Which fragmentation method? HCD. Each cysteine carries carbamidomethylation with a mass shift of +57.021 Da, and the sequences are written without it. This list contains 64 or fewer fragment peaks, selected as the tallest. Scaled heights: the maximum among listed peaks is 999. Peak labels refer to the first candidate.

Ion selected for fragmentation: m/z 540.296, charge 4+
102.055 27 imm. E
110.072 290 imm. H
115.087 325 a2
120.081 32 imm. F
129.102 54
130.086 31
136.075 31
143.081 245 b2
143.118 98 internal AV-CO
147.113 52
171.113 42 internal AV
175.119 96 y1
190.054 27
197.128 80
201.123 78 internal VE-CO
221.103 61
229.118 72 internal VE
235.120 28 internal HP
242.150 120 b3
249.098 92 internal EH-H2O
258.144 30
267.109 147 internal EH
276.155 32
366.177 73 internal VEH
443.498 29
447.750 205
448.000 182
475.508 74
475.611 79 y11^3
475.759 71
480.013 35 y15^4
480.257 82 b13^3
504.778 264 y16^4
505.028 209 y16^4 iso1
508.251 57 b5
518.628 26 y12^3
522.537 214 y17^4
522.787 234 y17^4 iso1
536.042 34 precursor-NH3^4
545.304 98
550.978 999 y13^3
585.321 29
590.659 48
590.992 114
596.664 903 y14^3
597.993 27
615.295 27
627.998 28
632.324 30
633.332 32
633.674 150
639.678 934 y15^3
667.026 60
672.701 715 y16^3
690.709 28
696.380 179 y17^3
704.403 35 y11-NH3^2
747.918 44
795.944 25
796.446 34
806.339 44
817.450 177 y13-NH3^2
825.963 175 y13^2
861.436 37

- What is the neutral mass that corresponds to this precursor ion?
  2157.155 Da = 4 × (m/z − 1.00728).

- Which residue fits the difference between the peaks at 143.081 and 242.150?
  Peak-to-peak difference 99.069; matches valine (V), residue mass 99.068.

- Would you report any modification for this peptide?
  Modifications to report: none.

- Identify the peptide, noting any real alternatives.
  AAVEHPEAVRQLHREFLR (99%)